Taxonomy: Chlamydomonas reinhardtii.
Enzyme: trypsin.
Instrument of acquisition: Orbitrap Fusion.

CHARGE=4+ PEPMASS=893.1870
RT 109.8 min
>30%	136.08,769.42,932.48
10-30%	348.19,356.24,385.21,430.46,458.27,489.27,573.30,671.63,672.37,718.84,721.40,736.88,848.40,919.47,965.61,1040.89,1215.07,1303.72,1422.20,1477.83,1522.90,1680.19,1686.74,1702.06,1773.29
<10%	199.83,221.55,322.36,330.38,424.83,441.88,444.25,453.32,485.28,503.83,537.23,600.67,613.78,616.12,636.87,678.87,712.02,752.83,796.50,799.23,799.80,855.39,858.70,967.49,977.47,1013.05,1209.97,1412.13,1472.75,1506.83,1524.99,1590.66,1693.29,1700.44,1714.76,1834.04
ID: AIYLSGWQVAADANSASQTYPDQSLYPVDSVPR [very likely]
Modified residues: none
Chemical formula: C159H237N41O53
Calculated monoisotopic mass: 3568.7110 Da
Mass error: +2.2 ppm
Explained intensity: 38%
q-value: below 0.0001
Protein's organism: Chlamydomonas reinhardtii
Assigned peaks: 136.08: immonium Y, 348.19: b3, 385.21: y7^2, 458.27: y4, 573.30: y5, 672.37: y6, 736.88: y13^2, 769.42: y7, 919.47: b8, 932.48: y8, 1472.75: y13, 1693.29: y31^2